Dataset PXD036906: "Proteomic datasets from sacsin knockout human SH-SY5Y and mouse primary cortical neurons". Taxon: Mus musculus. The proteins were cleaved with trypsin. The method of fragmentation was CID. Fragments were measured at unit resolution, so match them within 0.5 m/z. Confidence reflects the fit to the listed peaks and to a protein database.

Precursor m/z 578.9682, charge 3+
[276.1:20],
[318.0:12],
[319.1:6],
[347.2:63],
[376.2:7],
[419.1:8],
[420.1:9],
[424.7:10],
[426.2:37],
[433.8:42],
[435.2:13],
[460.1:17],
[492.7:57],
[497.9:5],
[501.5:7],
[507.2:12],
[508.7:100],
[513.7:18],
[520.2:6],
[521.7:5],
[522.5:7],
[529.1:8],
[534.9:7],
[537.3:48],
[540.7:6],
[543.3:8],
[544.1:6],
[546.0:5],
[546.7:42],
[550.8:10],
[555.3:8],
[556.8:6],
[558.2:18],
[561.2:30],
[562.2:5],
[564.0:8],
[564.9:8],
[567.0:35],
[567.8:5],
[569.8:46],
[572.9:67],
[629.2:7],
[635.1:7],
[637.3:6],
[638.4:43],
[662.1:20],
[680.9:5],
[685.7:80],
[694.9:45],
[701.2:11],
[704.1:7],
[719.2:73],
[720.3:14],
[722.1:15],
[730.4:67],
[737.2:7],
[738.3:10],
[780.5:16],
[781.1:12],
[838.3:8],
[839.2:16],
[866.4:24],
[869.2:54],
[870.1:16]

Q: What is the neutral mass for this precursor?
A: 1733.883 Da, obtained as 3 × (m/z − 1.00728).

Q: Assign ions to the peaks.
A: 276.1 y2 +TR, 347.2 y3 +A, 460.1 y4 +L, 662.1 y6 +DS, 719.2 y7 +G, 866.4 y8 +F, 433.8 y8(2+), 507.2 y9(2+) +F, 550.8 y10(2+) +S, 635.1 b3 +[TMT6plex]-ELY, 722.1 b4 +S, 869.2 b5 +F, 508.7 b6(2+) +F, 537.3 b7(2+) +G, 638.4 b9(2+) +DS, 694.9 b10(2+) +L, 730.4 b11(2+) +A, 781.1 b12(2+) +T, 529.1 y5-H2O, 424.7 y8-H2O(2+), 704.1 b4-H2O, 685.7 b10-H2O(2+), 572.9 parent-H2O(3+), 720.3 y7 isotope, 870.1 b5 isotope

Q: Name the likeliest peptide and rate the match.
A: [TMT6plex]-ELYSFFGDSLATR
Match probability: 0.99

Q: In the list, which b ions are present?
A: b3, b4, b5, b6, b7, b9, b10, b11 and b12.

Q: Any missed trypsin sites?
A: Missed sites: 0.

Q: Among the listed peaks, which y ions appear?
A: y2, y3, y4, y6, y7, y8, y9 and y10.